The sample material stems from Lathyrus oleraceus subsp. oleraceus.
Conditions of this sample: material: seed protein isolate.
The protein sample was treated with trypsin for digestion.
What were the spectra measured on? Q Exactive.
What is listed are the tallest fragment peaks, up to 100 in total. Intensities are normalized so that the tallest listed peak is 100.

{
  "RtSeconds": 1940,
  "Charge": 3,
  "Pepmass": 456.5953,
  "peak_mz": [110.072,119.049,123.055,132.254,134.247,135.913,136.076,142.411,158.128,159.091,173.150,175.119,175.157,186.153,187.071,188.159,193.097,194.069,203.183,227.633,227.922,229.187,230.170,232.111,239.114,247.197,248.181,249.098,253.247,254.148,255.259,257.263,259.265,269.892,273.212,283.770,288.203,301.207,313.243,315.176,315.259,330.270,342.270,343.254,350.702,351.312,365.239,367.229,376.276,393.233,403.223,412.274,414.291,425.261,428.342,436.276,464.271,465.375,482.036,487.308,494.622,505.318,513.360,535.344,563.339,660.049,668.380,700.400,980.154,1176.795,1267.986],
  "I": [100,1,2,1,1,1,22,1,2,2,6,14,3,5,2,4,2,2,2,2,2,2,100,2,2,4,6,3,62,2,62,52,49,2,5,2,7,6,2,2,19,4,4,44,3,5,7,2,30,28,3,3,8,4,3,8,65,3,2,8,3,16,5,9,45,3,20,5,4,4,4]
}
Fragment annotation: 110.072 is imm(H) | 136.076 is imm(Y) | 230.170 is intact tag | 350.702 is b4(2+) | 365.239 is a1 | 376.276 is y1 | 393.233 is b1 | 403.223 is y4(2+) | 436.276 is a2 | 464.271 is b2 | 487.308 is y2-H2O | 505.318 is y2 | 535.344 is a3 | 563.339 is b3 | 668.380 is y3 | 700.400 is b4
Best match: (tmt)-YAVHYEK(tmt) 99%
Precursor mass error: -0.7 ppm
Bonds covered: 6 of 6
Protein match: RRM domain-containing protein (KIW84_053548, A0A9D4WV85)
Protein positions: 142-148
Precursor neutral mass: 1366.764 Da
Order not shown by the fragments: none